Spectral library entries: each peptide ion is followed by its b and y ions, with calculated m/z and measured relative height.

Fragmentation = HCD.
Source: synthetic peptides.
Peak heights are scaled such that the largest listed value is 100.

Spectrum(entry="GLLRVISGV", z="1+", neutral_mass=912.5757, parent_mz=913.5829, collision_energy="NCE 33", peaks=[
    (171.113,17,"b2"),
    (262.140,17,"y3"),
    (284.197,37,"b3"),
    (375.224,3,"y4"),
    (440.298,100,"b4"),
    (474.292,3,"y5"),
    (539.366,23,"b5"),
    (630.393,13,"y6"),
    (652.450,17,"b6"),
    (739.482,13,"b7"),
    (743.477,10,"y7"),
    (796.504,23,"b8")
])

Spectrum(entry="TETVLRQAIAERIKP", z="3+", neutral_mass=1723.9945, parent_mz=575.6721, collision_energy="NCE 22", peaks=[
    (116.071,46,"y1"),
    (231.098,26,"b2"),
    (244.166,2,"y2"),
    (257.179,1,"y4++"),
    (332.145,3,"b3"),
    (350.703,1,"b6++"),
    (357.219,2,"y6++"),
    (413.761,3,"y7++"),
    (414.732,4,"b7++"),
    (431.214,2,"b4"),
    (450.251,10,"b8++"),
    (506.793,6,"b9++"),
    (542.311,3,"b10++"),
    (544.298,1,"b5"),
    (591.359,3,"y10++"),
    (642.393,4,"y5"),
    (647.901,11,"y11++"),
    (684.883,1,"b12++"),
    (697.436,7,"y12++"),
    (713.430,14,"y6"),
    (741.425,5,"b13++"),
    (747.959,58,"y13++"),
    (805.473,100,"b14++"),
    (812.481,3,"y14++"),
    (826.515,4,"y7"),
    (899.495,5,"b8"),
    (1025.610,1,"y9")
])

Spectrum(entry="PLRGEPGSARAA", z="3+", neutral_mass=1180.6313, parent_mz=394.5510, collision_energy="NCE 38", peaks=[
    (161.092,5,"y2"),
    (184.126,5,"b3++"),
    (211.144,7,"b2"),
    (212.637,5,"b4++"),
    (277.158,21,"b5++"),
    (315.172,20,"y7++"),
    (317.193,11,"y3"),
    (325.685,6,"b6++"),
    (354.195,2,"b7++"),
    (367.245,10,"b3"),
    (388.230,26,"y4"),
    (397.711,1,"b8++"),
    (424.267,9,"b4"),
    (475.262,50,"y5"),
    (486.254,8,"y10++"),
    (532.284,100,"y6"),
    (542.797,40,"y11++"),
    (553.309,65,"b5"),
    (629.337,36,"y7"),
    (707.383,4,"b7"),
    (815.401,5,"y9")
])

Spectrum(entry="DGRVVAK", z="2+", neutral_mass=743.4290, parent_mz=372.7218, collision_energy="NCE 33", peaks=[
    (147.113,71,"y1"),
    (173.056,2,"b2"),
    (218.150,33,"y2"),
    (315.208,23,"y6++"),
    (317.218,4,"y3"),
    (329.157,56,"b3"),
    (416.287,4,"y4"),
    (428.225,71,"b4"),
    (527.294,100,"b5"),
    (572.388,1,"y5"),
    (598.331,61,"b6"),
    (629.409,2,"y6")
])

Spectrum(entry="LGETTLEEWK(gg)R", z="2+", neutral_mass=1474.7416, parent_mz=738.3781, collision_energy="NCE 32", peaks=[
    (171.113,19,"b2"),
    (175.119,20,"y1"),
    (300.155,21,"b3"),
    (401.203,7,"b4"),
    (417.257,12,"y2"),
    (502.251,7,"b5"),
    (588.804,7,"y8++"),
    (603.336,32,"y3"),
    (732.379,48,"y4"),
    (861.421,100,"y5"),
    (974.505,71,"y6"),
    (1075.553,63,"y7"),
    (1176.601,34,"y8"),
    (1305.643,6,"y9"),
    (1362.665,13,"y10")
])

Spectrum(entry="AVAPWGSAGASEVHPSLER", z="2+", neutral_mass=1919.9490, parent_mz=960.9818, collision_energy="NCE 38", peaks=[
    (171.113,26,"b2"),
    (175.119,22,"y1"),
    (242.150,7,"b3"),
    (304.162,2,"y2"),
    (417.246,5,"y3"),
    (504.278,8,"y4"),
    (591.299,2,"y11++"),
    (601.330,100,"y5"),
    (669.336,3,"b7"),
    (670.334,2,"y13++"),
    (698.844,2,"y14++"),
    (738.389,38,"y6"),
    (837.458,25,"y7"),
    (840.410,5,"y16++"),
    (966.500,10,"y8"),
    (1053.532,26,"y9"),
    (1124.569,17,"y10"),
    (1181.591,45,"y11"),
    (1252.628,29,"y12"),
    (1339.660,22,"y13"),
    (1396.682,52,"y14"),
    (1582.761,16,"y15"),
    (1679.814,9,"y16")
])

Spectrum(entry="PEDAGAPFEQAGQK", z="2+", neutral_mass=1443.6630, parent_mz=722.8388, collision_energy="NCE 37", peaks=[
    (147.113,20,"y1"),
    (227.103,50,"b2"),
    (332.193,7,"y3"),
    (342.130,62,"b3"),
    (403.230,21,"y4"),
    (413.167,17,"b4"),
    (470.188,9,"b5"),
    (531.289,19,"y5"),
    (541.225,19,"b6"),
    (660.331,11,"y6"),
    (807.400,6,"y7"),
    (904.452,100,"y8"),
    (975.489,12,"y9"),
    (1032.511,25,"y10"),
    (1103.548,17,"y11"),
    (1218.575,25,"y12"),
    (1347.618,10,"y13")
])